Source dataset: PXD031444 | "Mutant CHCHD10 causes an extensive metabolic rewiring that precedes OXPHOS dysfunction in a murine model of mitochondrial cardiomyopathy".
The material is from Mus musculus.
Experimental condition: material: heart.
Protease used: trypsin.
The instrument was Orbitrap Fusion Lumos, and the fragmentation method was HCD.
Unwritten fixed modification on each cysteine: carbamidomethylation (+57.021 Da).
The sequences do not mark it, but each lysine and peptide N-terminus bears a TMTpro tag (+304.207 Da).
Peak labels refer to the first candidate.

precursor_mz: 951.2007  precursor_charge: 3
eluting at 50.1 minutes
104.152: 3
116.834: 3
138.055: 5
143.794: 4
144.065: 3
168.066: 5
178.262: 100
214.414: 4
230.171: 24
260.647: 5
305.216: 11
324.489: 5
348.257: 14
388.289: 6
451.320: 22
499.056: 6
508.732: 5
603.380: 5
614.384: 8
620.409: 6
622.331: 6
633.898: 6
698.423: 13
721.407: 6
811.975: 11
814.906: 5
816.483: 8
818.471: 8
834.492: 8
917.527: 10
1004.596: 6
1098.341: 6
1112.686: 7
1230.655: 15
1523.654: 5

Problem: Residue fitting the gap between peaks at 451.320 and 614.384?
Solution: Here the gap is 163.064, a match for tyrosine (Y) with its residue mass of 163.063.

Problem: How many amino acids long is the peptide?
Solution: Length: 17 residues.

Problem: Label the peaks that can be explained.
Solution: 451.320 y1, 614.384 y2, 816.483 y4, 917.527 y5, 1230.655 y8, 622.331 b3, 721.407 b4, 834.492 b5, 633.898 b6²⁺, 698.423 b7²⁺, 305.216 tag ion

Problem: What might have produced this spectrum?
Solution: TQ(+0.98)SVLKEPEPTDTTTYK
Confidence: very likely

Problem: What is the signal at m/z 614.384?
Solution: It is y2 at m/z 614.384: the last 2 residues (YK), charge 1+.